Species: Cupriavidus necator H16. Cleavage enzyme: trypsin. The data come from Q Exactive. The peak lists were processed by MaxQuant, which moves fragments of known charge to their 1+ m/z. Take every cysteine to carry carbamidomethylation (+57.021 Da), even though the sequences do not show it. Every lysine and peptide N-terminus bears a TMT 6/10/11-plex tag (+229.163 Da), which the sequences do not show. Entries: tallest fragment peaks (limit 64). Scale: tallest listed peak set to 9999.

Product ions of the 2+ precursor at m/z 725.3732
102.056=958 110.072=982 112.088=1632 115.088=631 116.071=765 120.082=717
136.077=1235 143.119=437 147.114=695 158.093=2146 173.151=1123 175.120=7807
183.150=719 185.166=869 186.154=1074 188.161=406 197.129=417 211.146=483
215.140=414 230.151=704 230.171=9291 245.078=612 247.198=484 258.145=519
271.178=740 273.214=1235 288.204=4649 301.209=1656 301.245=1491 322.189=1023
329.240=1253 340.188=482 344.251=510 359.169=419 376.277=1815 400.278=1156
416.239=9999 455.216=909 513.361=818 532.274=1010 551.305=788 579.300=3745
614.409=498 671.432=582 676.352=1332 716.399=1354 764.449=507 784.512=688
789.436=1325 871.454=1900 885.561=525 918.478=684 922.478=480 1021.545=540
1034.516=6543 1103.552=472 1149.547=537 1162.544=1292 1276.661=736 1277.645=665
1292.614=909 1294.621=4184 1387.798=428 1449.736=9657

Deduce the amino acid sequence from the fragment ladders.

In neutral form, the 2+ precursor at m/z 725.3732 has a mass of 1448.732 Da.

y ions, from the C-terminus, starting at water plus a proton (19.018):
y1 175.120: +156.102 = R
y2 288.204: +113.084 = L/I
y4 532.274: +244.070 = perhaps D + E, or M(+15.99) + P (order unknown)
y? 871.454: +339.180 = residues left unassigned
y? 1034.516: +163.062 = Y
y? 1149.547: +115.031 = D
Mass difference, last y ion to MH+: 300.19 = A with the terminal +229.16

b ladder from the N-terminus, baseline proton = 1.007:
b1 301.209: +300.202 = A with the terminal +229.16
b2 416.239: +115.030 = D
b3 579.300: +163.061 = Y
b4 676.352: +97.052 = P
b5 789.436: +113.084 = L/I
b6 918.478: +129.042 = E
b8 1162.544: +244.066 = perhaps D + E (order unknown)
The whole peptide (MH+ - H2O) lies 269.18 above the last b ion, matching perhaps L/I + R (order unknown)

Partial sequence: ADYPLE<gap 244.066>LR. Read L as L or I.

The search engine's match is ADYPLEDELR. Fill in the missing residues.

- DE: calculated 244.070, observed 244.066
The whole peptide comes to 1448.735 Da, against 1448.732 measured.

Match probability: 0.99
Interpreted peaks:
  102.056 Imm-E
  112.088 Imm-R-NH3
  136.077 Imm-Y
  158.093 y(1)-NH3
  175.120 y(1)
  183.150 int. PL-CO
  211.146 int. PL
  230.171 tag ion
  245.078 int. ED
  271.178 y(2)-NH3
  273.214 a(1)
  288.204 y(2)
  301.209 b(1)
  340.188 int. PLE
  416.239 b(2)
  455.216 int. PLED
  532.274 y(4)
  551.305 a(3)
  579.300 b(3)
  676.352 b(4)
  789.436 b(5)
  871.454 y(7)
  918.478 b(6)
  1034.516 y(8)
  1149.547 y(9)
  1162.544 b(8)